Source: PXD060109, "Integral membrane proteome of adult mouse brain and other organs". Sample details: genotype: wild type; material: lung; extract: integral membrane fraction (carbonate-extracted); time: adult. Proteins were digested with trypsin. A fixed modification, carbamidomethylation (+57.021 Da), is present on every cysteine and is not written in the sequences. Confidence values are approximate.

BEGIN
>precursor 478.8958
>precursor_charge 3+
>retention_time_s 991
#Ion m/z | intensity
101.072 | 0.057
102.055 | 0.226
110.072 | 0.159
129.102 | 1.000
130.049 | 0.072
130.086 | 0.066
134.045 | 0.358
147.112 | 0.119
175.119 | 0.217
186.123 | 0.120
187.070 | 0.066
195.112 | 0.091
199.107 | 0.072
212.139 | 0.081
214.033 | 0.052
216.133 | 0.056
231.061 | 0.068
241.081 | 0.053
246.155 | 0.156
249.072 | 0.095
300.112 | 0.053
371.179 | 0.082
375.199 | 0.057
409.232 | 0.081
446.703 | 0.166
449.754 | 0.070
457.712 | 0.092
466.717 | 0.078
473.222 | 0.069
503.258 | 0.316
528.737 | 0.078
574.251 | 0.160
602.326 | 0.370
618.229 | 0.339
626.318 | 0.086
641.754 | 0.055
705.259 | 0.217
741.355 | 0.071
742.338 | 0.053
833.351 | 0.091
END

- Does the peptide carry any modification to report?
  Negative.

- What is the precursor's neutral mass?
  Computed: 1433.666 Da. Method: (m/z − 1.00728) × 3.

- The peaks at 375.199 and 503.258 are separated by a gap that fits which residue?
  The gap comes to 128.059. The residue that fits is glutamine (Q), residue mass 128.059.

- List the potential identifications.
  CRGEDSKVQEAR, 99%

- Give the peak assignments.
  175.119 = y1; 246.155 = y2; 375.199 = y3; 503.258 = y4; 602.326 = y5; 409.232 = y7(2+); 618.229 = b5; 705.259 = b6; 833.351 = b7; 466.717 = b8(2+); 300.112 = b2-NH3; 457.712 = b8-H2O(2+); 473.222 = precursor-NH3(3+); 101.072 = imm(Q); 102.055 = imm(E)

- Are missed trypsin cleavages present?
  No cut occurred after R2 and K7, so the count is 2.

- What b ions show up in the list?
  b5, b6, b7 and b8.